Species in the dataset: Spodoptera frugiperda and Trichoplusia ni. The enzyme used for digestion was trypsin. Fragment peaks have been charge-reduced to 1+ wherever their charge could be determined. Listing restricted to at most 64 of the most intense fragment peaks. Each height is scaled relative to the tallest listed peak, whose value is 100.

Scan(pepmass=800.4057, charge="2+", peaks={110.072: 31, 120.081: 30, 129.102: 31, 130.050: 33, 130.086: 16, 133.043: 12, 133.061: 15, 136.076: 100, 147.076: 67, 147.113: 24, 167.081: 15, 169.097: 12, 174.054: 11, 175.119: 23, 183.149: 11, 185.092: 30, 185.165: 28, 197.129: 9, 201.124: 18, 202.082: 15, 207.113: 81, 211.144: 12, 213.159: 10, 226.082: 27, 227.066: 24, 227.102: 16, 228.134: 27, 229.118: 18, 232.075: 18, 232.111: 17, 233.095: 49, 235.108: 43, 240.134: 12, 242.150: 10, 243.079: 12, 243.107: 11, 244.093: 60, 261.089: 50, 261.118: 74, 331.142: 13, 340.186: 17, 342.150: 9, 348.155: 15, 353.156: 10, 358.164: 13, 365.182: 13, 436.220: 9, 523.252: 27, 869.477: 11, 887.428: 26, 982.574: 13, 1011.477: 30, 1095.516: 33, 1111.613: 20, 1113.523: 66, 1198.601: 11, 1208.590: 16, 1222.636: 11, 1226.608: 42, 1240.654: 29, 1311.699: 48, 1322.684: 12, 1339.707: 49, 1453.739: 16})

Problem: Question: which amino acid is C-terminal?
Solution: Glutamine (Q).

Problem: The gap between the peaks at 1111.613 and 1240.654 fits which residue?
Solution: Here the gap is 129.041, a match for glutamate (E) with its residue mass of 129.043.

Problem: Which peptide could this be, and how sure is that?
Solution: EMVEELRPEIINQ (very strong)

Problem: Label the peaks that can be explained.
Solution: 130.050 y(1)-NH3, 147.076 y(1), 201.124 VE-CO internal, 227.102 PE internal, 228.134 IN internal, 229.118 VE internal, 233.095 a(2), 243.079 b(2)-H2O, 243.107 y(2)-H2O, 244.093 y(2)-NH3, 261.089 b(2), 261.118 y(2), 340.186 PEI internal, 342.150 b(3)-H2O, 869.477 y(7), 887.428 b(7), 982.574 y(8), 1095.516 b(9)-H2O, 1111.613 y(9), 1113.523 b(9), 1208.590 b(10)-H2O, 1222.636 y(10)-H2O, 1226.608 b(10), 1240.654 y(10), 1311.699 a(11), 1322.684 b(11)-NH3, 1339.707 b(11), 1453.739 b(12)

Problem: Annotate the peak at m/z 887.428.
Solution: At m/z 887.428: b(7), corresponding to the first 7 residues (EMVEELR), charge 1+.

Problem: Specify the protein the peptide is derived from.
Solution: Small ribosomal subunit protein RACK1 (LOC118272196, A0A2H1WAA4, Spodoptera frugiperda), residues 265 to 277.

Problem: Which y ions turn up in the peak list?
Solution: y1, y2, y7, y8, y9 and y10.

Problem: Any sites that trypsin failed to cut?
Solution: No.